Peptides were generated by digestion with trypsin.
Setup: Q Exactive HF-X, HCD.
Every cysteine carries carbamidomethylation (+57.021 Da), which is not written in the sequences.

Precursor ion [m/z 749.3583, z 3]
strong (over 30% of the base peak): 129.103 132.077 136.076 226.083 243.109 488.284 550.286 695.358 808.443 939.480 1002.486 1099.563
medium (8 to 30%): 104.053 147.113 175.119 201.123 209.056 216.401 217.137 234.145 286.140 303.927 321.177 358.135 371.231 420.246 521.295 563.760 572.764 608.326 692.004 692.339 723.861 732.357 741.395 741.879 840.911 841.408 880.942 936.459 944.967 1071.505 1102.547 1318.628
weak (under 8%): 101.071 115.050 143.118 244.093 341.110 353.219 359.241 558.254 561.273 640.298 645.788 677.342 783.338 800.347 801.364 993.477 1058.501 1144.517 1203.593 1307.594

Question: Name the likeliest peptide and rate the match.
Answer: NQDQSNLKDTYMLSSTVSSK
Assignment confidence: 99%

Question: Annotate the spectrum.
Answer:
y1: 147.11
y2: 234.15
y3: 321.18
y4: 420.25
y5: 521.30
y6: 608.33
y7: 695.36
y8: 808.44
y9: 939.48
y10: 1102.55
y11: 1203.59
y12: 1318.63
y13²⁺: 723.86
y16²⁺: 880.94
y17²⁺: 944.97
y18²⁺: 1002.49
b2: 243.11
b3: 358.14
b7: 800.35
b10: 1144.52
b10²⁺: 572.76
b11: 1307.59
y1-H2O: 129.10
y7-H2O: 677.34
y17-NH3²⁺: 936.46
y18-H2O²⁺: 993.48
b2-NH3: 226.08
b3-NH3: 341.11
b10-H2O²⁺: 563.76
b11-NH3²⁺: 645.79
internal LS: 201.12
internal QD: 244.09
imm Q: 101.07
imm M: 104.05
imm Y: 136.08